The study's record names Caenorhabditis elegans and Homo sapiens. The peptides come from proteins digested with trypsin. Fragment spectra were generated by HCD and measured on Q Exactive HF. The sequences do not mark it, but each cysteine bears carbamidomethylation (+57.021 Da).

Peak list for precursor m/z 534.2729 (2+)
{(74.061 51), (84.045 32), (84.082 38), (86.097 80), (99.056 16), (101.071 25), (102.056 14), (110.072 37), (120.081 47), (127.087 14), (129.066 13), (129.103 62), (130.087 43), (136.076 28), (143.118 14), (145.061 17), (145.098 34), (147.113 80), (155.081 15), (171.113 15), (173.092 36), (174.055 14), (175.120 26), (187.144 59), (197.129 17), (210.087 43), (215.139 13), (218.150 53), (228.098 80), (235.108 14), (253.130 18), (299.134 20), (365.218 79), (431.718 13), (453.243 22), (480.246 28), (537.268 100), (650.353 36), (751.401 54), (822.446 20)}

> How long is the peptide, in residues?
11 residues in total.

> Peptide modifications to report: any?
Yes, it has deamidation on N8.

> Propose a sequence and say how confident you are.
GSTATLGN[Deamidated]FAK
Est. probability: 99%
Also possible: none

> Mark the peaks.
- imm. T, 74.061
- imm. K-NH3, 84.082
- imm. L/I, 86.097
- imm. F, 120.081
- y1-H2O, 129.103
- y1-NH3, 130.087
- int(LG-CO), 143.118
- b2, 145.061
- int(TA-CO), 145.098
- y1, 147.113
- int(TA-H2O), 155.081
- int(LG), 171.113
- int(TA), 173.092
- int(TL-CO), 187.144
- int(TL-H2O), 197.129
- int(TL), 215.139
- y2, 218.150
- b3-H2O, 228.098
- b4-H2O, 299.134
- y3, 365.218
- y9-H2O^2+, 453.243
- y4, 480.246
- y5, 537.268
- y6, 650.353
- y7, 751.401

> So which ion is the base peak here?
The peak at m/z 537.268 is y5: the last 5 residues (GNFAK), charge 1+.

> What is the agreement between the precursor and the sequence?
The mass error is +1.6 ppm, as the calculated m/z is 534.2720.